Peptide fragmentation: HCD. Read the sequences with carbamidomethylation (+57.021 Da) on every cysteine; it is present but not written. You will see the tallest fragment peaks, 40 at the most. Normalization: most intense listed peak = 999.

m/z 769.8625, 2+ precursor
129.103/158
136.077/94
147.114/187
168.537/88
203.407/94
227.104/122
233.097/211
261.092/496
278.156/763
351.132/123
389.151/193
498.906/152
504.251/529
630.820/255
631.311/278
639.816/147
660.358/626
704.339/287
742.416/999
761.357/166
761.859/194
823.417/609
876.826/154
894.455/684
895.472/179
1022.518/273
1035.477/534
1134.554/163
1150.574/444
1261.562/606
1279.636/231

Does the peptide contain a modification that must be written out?
No reportable modification.

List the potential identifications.
MEQQQAYRPEMK
Match confidence: 99%
Close rivals: none

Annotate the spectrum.
278.16 y2, 894.46 y7, 660.36 y5, 823.42 y6, 1261.56 b10, 1035.48 b8, 504.25 y4, 261.09 b2, 1150.57 y9, 704.34 y11²⁺, 631.31 y10-NH3²⁺, 1022.52 y8, 630.82 y10-H2O²⁺, 233.10 a2, 761.86 parent-NH3²⁺ 13C, 389.15 b3, 147.11 y1, 761.36 parent-NH3²⁺, 129.10 y1-H2O, 639.82 y10²⁺, 227.10 int(PE), 136.08 Imm-Y

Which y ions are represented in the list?
y1, y2, y4, y5, y6, y7, y8, y9, y10 and y11.

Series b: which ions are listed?
b2, b3, b8 and b10.

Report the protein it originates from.
Heterogeneous nuclear ribonucleoprotein U-like protein 1 (HNRNPUL1, Q9BUJ2), residues 131 to 142.

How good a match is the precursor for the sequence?
The m/z should be 769.8581 in theory, so the error is +5.7 ppm.